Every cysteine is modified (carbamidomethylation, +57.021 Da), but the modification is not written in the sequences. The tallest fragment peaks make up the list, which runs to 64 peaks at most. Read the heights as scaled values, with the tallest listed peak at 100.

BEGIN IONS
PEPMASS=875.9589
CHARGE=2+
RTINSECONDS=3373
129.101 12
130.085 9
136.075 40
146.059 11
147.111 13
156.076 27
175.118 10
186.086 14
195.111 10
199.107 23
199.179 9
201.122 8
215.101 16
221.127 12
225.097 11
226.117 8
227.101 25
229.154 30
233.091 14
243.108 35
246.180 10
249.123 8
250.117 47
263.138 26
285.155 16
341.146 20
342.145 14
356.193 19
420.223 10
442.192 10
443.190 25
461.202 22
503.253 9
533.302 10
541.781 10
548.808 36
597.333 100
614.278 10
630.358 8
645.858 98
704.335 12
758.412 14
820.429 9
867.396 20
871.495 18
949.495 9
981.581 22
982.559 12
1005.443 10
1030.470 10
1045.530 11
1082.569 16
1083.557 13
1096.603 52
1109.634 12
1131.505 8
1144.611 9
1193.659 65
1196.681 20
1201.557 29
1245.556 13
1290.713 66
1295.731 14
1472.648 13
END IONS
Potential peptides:
* [Gln->pyro-Glu]-QTFTPPPQLQQQQVK - confident, 99%
Monoisotopic mass: 1749.9050 Da
Bond coverage: 9 of 14
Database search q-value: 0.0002
Protein match: Small proline-rich protein 3 (SPRR3, Q9UBC9)
Taxon: Homo sapiens
Residues whose order the peaks leave open: T2-T4, P7-Q8
Assignments: y_1-H2O 129.101 | y_1-NH3 130.085 | y_1 147.111 | internal PP 195.111 | internal TP 199.107 | internal TF-CO 221.127 | internal PQ 226.117 | y_2-NH3 229.154 | y_2 246.180 | internal TF 249.123 | b_3-H2O 342.145 | internal QQV 356.193 | internal PPPQ 420.223 | b_4-H2O 443.190 | b_4 461.202 | internal PPPQL 533.302 | y_9++ 548.808 | y_10++ 597.333 | y_5 630.358 | y_11++ 645.858 | y_6 758.412 | y_14++ 820.429 | y_7 871.495 | y_9 1096.603 | y_10 1193.659 | y_11 1290.713

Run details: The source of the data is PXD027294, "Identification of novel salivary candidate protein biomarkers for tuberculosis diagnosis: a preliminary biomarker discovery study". Sample from Homo sapiens. The sample: material: saliva. The digest was prepared with trypsin. Mass spectrometer: Q Exactive. Fragmentation method: HCD.